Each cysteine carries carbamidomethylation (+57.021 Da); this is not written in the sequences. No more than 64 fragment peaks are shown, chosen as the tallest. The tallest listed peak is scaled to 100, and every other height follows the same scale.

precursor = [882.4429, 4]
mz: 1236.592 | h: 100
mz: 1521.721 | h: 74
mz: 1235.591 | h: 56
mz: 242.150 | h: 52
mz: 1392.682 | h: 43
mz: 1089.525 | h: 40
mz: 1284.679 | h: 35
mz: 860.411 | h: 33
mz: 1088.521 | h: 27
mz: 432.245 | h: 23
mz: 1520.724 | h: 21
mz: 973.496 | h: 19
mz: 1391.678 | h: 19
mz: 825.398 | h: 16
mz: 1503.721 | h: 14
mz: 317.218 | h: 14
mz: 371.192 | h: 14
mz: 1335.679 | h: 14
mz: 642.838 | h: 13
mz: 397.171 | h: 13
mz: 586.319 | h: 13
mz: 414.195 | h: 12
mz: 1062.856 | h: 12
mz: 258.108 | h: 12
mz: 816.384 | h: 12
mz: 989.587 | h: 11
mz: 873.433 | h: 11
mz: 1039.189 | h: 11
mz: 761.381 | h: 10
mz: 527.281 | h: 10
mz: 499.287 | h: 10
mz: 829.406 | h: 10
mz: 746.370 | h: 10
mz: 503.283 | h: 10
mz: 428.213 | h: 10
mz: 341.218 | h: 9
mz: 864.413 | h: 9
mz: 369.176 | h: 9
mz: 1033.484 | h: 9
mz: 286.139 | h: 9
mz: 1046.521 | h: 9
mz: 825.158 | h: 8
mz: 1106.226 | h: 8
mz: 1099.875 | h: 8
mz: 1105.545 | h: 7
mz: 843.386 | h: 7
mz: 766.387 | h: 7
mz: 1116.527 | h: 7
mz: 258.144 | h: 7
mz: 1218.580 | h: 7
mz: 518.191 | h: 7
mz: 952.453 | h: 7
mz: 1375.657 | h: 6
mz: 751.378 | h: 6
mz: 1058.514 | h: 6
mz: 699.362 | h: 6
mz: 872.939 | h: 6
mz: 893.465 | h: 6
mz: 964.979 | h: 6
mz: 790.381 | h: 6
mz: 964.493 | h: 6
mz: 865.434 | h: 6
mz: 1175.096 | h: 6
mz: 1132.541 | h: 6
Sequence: VEEAFINTAKEIYEKIQEGVFDINNEAN(deam)GIK
Match confidence: good
Modified residues: deamidation on N28
Elemental formula: C157H244N38O54
Calculated mass: 3525.7515 Da
Precursor error: -2.6 ppm
Backbone bonds with an ion: 10 of 30
From protein: Ras-related protein Rab-2A (RAB2A, P61019)
Residues: 156-186
Peak assignments: 286.139 -> int(EGV), 317.218 -> y3, 371.192 -> int(IQE), 428.213 -> int(IQEG), 432.245 -> y4, 499.287 -> int(EKIQ), 503.283 -> y5, 746.370 -> y7, 816.384 -> y15-NH3(2+), 843.386 -> y8-NH3, 860.411 -> y8, 973.496 -> y9, 1088.521 -> y10, 1235.591 -> y11, 1391.678 -> y13, 1520.724 -> y14

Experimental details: Sample from Homo sapiens. These are HCD spectra.